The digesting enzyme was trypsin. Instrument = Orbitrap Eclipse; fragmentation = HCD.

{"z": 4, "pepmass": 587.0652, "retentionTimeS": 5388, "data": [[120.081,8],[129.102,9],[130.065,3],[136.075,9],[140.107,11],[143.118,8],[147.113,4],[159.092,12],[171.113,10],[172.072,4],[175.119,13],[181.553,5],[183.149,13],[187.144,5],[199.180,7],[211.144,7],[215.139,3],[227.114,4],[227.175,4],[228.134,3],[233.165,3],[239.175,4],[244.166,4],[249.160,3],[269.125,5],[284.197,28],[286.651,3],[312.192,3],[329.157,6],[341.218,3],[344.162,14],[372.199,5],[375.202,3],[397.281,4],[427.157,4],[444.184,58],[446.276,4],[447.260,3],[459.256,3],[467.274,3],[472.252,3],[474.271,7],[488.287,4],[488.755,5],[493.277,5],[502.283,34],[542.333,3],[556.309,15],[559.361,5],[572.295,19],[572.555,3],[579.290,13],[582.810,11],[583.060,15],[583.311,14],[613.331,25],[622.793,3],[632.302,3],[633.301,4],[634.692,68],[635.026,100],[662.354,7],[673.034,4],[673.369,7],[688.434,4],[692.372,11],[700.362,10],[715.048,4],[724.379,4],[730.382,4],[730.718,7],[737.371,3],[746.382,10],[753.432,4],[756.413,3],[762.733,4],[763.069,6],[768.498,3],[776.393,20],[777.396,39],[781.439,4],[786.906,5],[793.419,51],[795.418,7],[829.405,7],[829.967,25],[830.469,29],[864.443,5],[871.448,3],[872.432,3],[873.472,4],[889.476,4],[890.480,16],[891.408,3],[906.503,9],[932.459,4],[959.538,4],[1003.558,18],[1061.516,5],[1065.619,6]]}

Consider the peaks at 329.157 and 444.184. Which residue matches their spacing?
The match is aspartate (D): gap 115.027, residue mass 115.027.

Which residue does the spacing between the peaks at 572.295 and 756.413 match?
That is a gap of 184.118, so it matches lysine (K) with propionylation (residue mass 184.121).

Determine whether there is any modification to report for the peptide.
Yes. Reportable: propionylation on K15.

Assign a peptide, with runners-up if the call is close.
RGDDSRPGPWRPLVK(prop)PGGWR
Probability correct: 90%
Other candidates: n/a

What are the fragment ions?
175.119 y1
572.295 y5
286.651 y5++
756.413 y6
1065.619 y9
781.439 y13++
829.967 y14++
634.692 y16+++
673.034 y17+++
730.382 y19+++
329.157 b3
444.184 b4
344.162 b6++
795.418 b14++
662.354 b18+++
724.379 b19+++
427.157 b4-NH3
632.302 b11-NH3++
737.371 b13-NH3++
786.906 b14-NH3++
582.810 precursor-NH3++++
397.281 int LVK(prop)
159.092 imm W
583.060 precursor-NH3++++ isotope
583.311 precursor-NH3++++ 2nd isotope
635.026 y16+++ isotope
673.369 y17+++ isotope
730.718 y19+++ isotope
830.469 y14++ isotope